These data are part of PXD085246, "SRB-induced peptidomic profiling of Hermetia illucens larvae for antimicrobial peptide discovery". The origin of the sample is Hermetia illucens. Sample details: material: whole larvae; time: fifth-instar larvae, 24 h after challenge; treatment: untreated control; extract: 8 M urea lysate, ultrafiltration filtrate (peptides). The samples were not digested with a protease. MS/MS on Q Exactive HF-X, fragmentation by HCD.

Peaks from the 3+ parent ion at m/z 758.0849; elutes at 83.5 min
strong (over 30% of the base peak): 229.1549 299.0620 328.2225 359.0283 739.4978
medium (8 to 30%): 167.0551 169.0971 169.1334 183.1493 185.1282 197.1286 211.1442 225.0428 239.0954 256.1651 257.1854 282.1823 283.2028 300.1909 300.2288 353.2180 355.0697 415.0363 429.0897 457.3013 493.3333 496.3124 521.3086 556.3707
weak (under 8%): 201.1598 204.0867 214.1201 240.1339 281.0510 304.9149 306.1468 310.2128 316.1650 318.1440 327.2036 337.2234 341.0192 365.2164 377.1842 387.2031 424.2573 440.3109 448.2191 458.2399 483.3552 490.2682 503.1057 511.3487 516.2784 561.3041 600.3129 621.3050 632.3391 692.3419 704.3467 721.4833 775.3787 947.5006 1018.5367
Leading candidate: LAAAYAAPFAAAYTAPIAAPAPVL - fairly confident, 85%
Modifications: none | Formula: C110H166N24O28 | Monoisotopic mass: 2271.2303 Da | Precursor mass error: +1.1 ppm | Matched intensity: 13% | Bonds covered: 10 of 23 | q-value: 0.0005 | Order not fixed by the main ion series: L1-A2, P8-A10, A12-A19, P20-A21, P22-L24
Peak annotations: 328.2225 is y3; 496.3124 is y5; 185.1282 is b2; 256.1651 is b3; 327.2036 is b4; 490.2682 is b5; 561.3041 is b6; 632.3391 is b7; 947.5006 is b10; 1018.5367 is b11; 310.2128 is y3-H2O